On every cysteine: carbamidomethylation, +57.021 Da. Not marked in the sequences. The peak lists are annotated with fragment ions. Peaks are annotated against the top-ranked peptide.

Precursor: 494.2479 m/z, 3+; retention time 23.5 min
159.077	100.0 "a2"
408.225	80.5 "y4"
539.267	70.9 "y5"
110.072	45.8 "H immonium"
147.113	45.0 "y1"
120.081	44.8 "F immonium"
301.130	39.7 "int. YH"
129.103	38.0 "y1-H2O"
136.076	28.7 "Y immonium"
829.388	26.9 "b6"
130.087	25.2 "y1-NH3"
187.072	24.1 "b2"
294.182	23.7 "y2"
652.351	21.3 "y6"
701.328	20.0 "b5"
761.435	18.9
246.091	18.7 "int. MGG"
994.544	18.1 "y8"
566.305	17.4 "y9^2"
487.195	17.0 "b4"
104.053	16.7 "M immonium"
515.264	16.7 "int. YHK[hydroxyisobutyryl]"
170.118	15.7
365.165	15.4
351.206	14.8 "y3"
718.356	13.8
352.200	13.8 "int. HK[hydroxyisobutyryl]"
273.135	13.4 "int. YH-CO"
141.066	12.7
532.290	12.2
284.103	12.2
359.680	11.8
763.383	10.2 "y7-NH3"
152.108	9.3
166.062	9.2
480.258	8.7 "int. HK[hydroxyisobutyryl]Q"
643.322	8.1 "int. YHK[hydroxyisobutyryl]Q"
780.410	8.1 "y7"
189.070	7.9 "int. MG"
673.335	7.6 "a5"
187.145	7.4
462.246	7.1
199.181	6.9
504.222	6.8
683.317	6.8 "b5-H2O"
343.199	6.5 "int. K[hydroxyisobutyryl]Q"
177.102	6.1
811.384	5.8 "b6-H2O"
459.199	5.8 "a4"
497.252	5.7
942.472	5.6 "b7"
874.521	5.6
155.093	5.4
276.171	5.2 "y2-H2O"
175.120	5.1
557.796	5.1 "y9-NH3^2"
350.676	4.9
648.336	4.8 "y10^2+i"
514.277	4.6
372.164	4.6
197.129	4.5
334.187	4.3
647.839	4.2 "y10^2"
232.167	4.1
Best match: DAYHK[hydroxyisobutyryl]QIMGGFK
Probability correct: 0.90
Modifications: hydroxyisobutyrylation on K5
Monoisotopic mass: 1479.7180 Da
Precursor error: +2.6 ppm
From protein: Protein kinase C and casein kinase substrate in neurons protein 1 (Pacsin1, Q61644)
Protein's organism: Mus musculus
Order taken from the database: D1-A2

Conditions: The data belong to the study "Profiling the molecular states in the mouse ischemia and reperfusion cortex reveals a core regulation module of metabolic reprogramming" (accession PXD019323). Species sampled: Mus musculus. The sample was digested using trypsin. Instrument and fragmentation method: Q Exactive Plus, HCD.